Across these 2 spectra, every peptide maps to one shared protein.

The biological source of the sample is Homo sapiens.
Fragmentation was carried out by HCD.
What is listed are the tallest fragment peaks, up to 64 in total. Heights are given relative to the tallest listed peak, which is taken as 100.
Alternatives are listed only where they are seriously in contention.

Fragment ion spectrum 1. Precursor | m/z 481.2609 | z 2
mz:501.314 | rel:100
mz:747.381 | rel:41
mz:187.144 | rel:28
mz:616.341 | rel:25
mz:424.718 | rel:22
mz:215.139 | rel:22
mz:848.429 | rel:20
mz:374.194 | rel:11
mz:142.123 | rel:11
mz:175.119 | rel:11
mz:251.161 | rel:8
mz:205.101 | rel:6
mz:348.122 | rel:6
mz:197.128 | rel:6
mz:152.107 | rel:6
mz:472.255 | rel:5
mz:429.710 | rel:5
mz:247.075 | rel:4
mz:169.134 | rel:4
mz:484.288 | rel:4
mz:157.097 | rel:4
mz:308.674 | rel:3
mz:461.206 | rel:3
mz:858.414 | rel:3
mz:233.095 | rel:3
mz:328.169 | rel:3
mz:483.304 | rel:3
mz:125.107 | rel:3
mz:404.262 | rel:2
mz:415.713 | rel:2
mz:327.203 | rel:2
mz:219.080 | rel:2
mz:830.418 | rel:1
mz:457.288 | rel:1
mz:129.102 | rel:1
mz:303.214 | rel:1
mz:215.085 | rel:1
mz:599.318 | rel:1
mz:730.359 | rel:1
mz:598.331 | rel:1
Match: LTMDPTKR
Match probability: 99%
Peak labels: y1 = 175.119, a2 = 187.144, b2-H2O = 197.128, int TM-CO = 205.101, int TM-H2O = 215.085, b2 = 215.139, int MD-CO = 219.080, int TM = 233.095, int MD = 247.075, y4(2+) = 251.161, y2 = 303.214, y5(2+) = 308.674, int PTK = 327.203, b3-H2O = 328.169, int TMD = 348.122, y6(2+) = 374.194, y3 = 404.262, y7-H2O(2+) = 415.713, y7(2+) = 424.718, b4 = 461.206, precursor-H2O(2+) = 472.255, y4-H2O = 483.304, y4-NH3 = 484.288, y4 = 501.314, y5-H2O = 598.331, y5-NH3 = 599.318, y5 = 616.341, y6-NH3 = 730.359, y6 = 747.381, y7-H2O = 830.418, y7 = 848.429

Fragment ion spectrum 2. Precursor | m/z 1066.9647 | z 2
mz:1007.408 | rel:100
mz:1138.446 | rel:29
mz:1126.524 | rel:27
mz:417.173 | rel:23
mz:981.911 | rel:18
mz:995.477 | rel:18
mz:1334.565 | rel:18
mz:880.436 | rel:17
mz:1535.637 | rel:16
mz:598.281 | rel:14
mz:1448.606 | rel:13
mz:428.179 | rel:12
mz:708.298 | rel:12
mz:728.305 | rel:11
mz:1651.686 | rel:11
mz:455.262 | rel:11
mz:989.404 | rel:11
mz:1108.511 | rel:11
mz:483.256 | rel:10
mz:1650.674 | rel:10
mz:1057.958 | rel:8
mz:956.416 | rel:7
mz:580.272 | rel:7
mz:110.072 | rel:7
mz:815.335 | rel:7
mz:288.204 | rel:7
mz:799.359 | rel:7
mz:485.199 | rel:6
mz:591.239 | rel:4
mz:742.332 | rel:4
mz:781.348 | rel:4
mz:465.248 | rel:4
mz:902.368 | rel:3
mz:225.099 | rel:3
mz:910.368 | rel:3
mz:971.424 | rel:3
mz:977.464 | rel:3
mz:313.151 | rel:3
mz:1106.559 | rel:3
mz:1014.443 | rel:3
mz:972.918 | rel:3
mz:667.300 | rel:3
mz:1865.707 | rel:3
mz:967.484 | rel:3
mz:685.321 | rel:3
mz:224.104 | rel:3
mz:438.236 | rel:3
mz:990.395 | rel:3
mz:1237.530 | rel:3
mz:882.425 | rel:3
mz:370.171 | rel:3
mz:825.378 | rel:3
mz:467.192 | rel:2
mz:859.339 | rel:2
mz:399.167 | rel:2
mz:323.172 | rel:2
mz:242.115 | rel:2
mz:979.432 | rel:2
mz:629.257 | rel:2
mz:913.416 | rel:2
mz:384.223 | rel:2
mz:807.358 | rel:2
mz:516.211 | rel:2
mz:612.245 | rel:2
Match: LGPSGAN[Deamidated]SGGPVMPSDYQHSSS
Match probability: 99%
Peak labels: immonium H = 110.072, int GPS-H2O = 224.104, int HS = 225.099, int GPS = 242.115, int PSGA = 313.151, y4-H2O = 399.167, y4 = 417.173, int PSGAN[Deamidated] = 428.179, a6 = 455.262, b6-H2O = 465.248, b6 = 483.256, b7-H2O = 580.272, int PSDYQ = 591.239, b7 = 598.281, b8-H2O = 667.300, b8 = 685.321, y6 = 708.298, int PSDYQH = 728.305, b9 = 742.332, b10-H2O = 781.348, b10 = 799.359, y8 = 910.368, a12 = 967.484, y20-H2O(2+) = 972.918, b12-H2O = 977.464, y20(2+) = 981.911, y9-H2O = 989.404, y9-NH3 = 990.395, b12 = 995.477, y9 = 1007.408, b21(2+) = 1014.443, precursor-H2O(2+) = 1057.958, b13-H2O = 1108.511, b13 = 1126.524, y10 = 1138.446, y11 = 1237.530, y12 = 1334.565, y14 = 1448.606, y15 = 1535.637, y16 = 1650.674, y16+i = 1651.686

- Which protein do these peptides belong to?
  Cyclin-dependent kinase 19 (CDK19, Q9BWU1).

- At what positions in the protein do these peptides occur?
  LTMDPTKR (316-323), LGPSGANSGGPVMPSDYQHSSS (442-463).

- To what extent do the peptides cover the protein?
  Out of 502 residues, 30; that is 6%.